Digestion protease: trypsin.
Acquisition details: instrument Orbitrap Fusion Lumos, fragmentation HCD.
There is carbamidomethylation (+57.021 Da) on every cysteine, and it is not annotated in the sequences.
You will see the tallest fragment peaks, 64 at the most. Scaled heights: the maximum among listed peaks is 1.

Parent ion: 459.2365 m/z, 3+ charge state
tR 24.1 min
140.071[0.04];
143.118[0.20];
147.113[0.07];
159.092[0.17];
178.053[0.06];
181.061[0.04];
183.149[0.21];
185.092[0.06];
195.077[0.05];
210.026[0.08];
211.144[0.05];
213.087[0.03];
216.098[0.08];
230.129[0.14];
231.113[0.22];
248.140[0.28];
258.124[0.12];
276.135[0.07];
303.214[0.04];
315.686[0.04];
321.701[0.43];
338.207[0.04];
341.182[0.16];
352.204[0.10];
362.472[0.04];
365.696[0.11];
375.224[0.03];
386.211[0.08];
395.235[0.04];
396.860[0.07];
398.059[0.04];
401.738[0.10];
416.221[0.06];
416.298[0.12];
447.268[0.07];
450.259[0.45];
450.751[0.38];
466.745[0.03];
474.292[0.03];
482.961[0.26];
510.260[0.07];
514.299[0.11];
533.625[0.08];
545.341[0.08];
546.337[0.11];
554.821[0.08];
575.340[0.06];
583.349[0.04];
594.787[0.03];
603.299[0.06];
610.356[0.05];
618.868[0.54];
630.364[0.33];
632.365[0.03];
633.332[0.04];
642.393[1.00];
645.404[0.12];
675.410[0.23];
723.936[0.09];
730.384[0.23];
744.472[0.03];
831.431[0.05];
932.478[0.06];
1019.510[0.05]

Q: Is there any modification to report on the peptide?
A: Nope.

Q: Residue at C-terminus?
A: The residue is lysine (K).

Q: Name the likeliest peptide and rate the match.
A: GIWSTTPSNERK (prob. 99%)

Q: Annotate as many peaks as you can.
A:
143.118,a2
147.113,y1
159.092,W immonium
303.214,y2
365.696,y6^2
416.221,y7^2
466.745,y8^2
510.260,y9^2
594.787,y10-NH3^2
603.299,y10^2
633.332,y5
730.384,y6
831.431,y7
932.478,y8
1019.510,y9

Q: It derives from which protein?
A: 3'-5' RNA helicase YTHDC2 (YTHDC2, Q9H6S0, Homo sapiens), residues 1308 to 1319; the same sequence is also encoded elsewhere (other genes: 1).